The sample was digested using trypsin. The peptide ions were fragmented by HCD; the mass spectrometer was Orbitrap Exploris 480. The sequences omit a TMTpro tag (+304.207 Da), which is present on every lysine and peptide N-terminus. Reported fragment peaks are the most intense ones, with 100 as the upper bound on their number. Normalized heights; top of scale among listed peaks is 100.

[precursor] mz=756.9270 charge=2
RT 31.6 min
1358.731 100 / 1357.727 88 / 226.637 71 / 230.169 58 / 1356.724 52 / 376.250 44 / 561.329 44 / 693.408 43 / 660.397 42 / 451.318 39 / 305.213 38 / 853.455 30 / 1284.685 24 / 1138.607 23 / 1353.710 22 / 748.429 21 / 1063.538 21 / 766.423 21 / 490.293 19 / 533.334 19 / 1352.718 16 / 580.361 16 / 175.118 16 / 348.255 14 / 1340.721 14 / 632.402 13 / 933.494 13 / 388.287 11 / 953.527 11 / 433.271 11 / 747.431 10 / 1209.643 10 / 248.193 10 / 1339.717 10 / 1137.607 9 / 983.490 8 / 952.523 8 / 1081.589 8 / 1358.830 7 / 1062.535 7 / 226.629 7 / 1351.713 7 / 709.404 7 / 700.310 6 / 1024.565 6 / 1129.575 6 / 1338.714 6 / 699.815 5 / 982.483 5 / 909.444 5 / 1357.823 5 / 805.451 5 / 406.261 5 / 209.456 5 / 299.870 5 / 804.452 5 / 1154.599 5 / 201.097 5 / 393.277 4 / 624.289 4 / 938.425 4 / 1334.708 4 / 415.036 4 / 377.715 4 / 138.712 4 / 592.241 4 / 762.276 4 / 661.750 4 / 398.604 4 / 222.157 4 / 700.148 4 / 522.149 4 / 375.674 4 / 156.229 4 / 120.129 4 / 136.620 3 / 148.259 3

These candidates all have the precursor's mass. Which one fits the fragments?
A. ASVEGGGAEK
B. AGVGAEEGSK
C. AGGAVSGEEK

It is C, AGGAVSGEEK. Matched ions (b and y): 8 for A, 7 for B and 16 for C.

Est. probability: 99%
Peak annotations: 305.213 cleaved tag; 348.255 a1; 376.250 b1; 433.271 b2; 451.318 y1; 490.293 b3; 533.334 a4; 561.329 b4; 580.361 y2; 632.402 a5; 660.397 b5; 709.404 y3; 747.431 b6; 766.423 y4; 804.452 b7; 853.455 y5; 933.494 b8; 952.523 y6; 1062.535 b9; 1137.607 y9